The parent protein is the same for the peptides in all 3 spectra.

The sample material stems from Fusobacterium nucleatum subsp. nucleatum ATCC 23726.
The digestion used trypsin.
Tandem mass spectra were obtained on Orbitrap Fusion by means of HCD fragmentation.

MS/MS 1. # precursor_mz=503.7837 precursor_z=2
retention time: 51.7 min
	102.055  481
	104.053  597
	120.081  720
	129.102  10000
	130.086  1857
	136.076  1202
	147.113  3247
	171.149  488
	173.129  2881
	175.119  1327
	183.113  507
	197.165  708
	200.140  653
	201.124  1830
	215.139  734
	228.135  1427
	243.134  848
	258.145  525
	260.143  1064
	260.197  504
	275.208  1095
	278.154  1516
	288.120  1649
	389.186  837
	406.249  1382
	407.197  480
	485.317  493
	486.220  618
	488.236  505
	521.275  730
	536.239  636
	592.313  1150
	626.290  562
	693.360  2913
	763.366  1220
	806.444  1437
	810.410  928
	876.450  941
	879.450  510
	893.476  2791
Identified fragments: 147.113 -> y1 +K, 275.208 -> y2 +K, 406.249 -> y3 +M, 521.275 -> y4 +D, 592.313 -> y5 +A, 693.360 -> y6 +T, 806.444 -> y7 +L, 893.476 -> y8 +S, 201.124 -> b2 +IS, 129.102 -> y1-H2O, 130.086 -> y1-NH3, 876.450 -> y8-NH3, 183.113 -> b2-H2O, 173.129 -> a2, 215.139 -> int. LT, 260.143 -> int. MK, 288.120 -> int. TAD, 104.053 -> imm M
ID: ISLTADMKK
Confidence: 0.99

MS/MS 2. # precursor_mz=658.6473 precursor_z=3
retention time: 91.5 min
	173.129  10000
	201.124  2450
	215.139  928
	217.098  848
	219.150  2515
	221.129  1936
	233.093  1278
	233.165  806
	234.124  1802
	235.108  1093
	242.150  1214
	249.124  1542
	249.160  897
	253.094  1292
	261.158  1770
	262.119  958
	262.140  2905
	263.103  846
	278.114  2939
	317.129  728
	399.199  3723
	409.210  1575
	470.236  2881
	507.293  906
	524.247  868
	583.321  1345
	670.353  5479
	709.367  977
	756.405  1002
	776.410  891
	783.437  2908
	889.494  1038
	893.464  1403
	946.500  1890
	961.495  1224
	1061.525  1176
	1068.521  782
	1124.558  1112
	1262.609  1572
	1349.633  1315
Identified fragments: 262.140 -> y2 +DK, 399.199 -> y3 +H, 470.236 -> y4 +A, 583.321 -> y5 +L, 670.353 -> y6 +S, 783.437 -> y7 +L, 946.500 -> y8 +Y, 1061.525 -> y9 +D, 1262.609 -> y11 +SN, 1349.633 -> y12 +S, 201.124 -> b2 +SL, 173.129 -> a2, 217.098 -> int. FS-H2O, 234.124 -> int. NF-CO, 235.108 -> int. FS, 253.094 -> int. HD, 262.119 -> int. NF, 278.114 -> int. YN
ID: SLYNFSSNDYLSLAHDK
Confidence: 0.99

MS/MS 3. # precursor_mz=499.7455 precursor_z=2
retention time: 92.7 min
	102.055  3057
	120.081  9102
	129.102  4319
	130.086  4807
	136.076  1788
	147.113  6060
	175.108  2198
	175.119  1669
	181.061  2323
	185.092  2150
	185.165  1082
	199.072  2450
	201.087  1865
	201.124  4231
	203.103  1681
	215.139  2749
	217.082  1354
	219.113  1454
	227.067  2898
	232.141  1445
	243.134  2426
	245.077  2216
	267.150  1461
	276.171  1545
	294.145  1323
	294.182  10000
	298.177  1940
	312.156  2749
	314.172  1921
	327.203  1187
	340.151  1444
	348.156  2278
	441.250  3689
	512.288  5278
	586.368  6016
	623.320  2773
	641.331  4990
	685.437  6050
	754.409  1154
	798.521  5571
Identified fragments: 147.113 -> y1 +K, 294.182 -> y2 +F, 441.250 -> y3 +F, 512.288 -> y4 +A, 641.331 -> y5 +E, 754.409 -> y6 +I, 245.077 -> b2 +ED, 129.102 -> y1-H2O, 130.086 -> y1-NH3, 276.171 -> y2-H2O, 623.320 -> y5-H2O, 227.067 -> b2-H2O, 340.151 -> b3-H2O, 102.055 -> a1, 217.082 -> a2, 201.087 -> int. EA, 215.139 -> int. IE-CO, 219.113 -> int. AF, 243.134 -> int. IE, 314.172 -> int. IEA, 348.156 -> int. EAF, 120.081 -> imm F
ID: EDIEAFFK
Confidence: 0.99

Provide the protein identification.
8-amino-7-oxononanoate synthase (bioF, D5RDM5).

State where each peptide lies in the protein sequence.
SLYNFSSNDYLSLAHDK (28-44), ISLTADMKK (349-357), EDIEAFFK (358-365).

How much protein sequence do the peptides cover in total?
Out of 377 residues, 34; that is 9%.